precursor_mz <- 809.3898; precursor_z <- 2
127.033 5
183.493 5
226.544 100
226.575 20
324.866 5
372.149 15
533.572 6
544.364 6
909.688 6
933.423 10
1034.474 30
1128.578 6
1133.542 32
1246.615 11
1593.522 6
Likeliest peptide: GDAGAIVTNDDTLAER
P(correct): 90%
Formula: C65H108N20O28 | Monoisotopic mass: 1616.7642 Da | Precursor error: +0.5 ppm | Intensity explained: 37% | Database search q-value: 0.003 | Protein match: dTDP-4-amino-4,6-dideoxygalactose transaminase (SAMN02745226_01755, A0A1M7T9U2) | Protein positions: 196-211 | Organism: Fervidobacterium gondwanense
Peak labels: 372.149 -> b5, 933.423 -> y8, 1034.474 -> y9, 1133.542 -> y10, 1246.615 -> y11

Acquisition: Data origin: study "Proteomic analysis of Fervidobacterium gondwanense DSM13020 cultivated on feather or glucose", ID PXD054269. Sample origin: Fervidobacterium gondwanense DSM 13020. Proteins extracted by bead-beating, short SDS-PAGE migration, single band excised, cysteine alkylation, trypsin digestion; peptides analysed on Orbitrap Exploris 480 in data-dependent mode; spectral counting quantification. Conditions of this sample: strain: DSM 13020; genome: CP126501. The peptides result from digestion with trypsin. Tandem mass spectra were obtained on Orbitrap Exploris 480.